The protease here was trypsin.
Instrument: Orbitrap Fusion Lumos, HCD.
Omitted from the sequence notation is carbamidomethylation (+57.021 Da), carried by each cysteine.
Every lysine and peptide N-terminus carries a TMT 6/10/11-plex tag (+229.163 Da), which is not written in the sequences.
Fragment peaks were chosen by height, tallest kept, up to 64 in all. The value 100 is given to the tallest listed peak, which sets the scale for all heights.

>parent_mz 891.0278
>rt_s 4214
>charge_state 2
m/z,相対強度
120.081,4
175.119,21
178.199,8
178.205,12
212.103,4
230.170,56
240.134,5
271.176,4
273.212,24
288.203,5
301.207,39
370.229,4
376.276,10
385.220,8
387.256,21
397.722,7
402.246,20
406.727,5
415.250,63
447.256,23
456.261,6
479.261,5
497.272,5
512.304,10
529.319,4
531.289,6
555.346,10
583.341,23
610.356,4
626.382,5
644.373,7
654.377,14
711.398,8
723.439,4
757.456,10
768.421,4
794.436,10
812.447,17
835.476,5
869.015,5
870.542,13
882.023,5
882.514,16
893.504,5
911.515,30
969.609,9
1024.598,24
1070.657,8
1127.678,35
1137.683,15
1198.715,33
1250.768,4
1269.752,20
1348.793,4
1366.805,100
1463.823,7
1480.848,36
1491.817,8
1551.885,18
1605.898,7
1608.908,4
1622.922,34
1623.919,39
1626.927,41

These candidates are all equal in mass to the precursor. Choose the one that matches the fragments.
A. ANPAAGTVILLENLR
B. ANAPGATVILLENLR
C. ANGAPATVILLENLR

It's A: ANPAAGTVILLENLR. Matched b and y ions per candidate: 25 for A, 21 for B and 19 for C.

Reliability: 0.99
Matched peaks: y1 at 175.119, NP internal at 212.103, cleaved tag at 230.170, PAA internal at 240.134, y2-17 at 271.176, a1 at 273.212, y2 at 288.203, b1 at 301.207, y3-17 at 385.220, a2 at 387.256, y3 at 402.246, b2 at 415.250, PAAGTV internal at 497.272, b3 at 512.304, y4 at 531.289, a4 at 555.346, b4 at 583.341, a5 at 626.382, y5 at 644.373, b5 at 654.377, b6 at 711.398, y6 at 757.456, b7-18 at 794.436, b7 at 812.447, y7 at 870.542, parent-18^2 at 882.023, parent-17^2 at 882.514, b8-18 at 893.504, b8 at 911.515, y8 at 969.609, b9 at 1024.598, y9 at 1070.657, y10 at 1127.678, b10 at 1137.683, y11 at 1198.715, b11 at 1250.768, y12 at 1269.752, y13-18 at 1348.793, y13 at 1366.805, y14-17 at 1463.823, y14 at 1480.848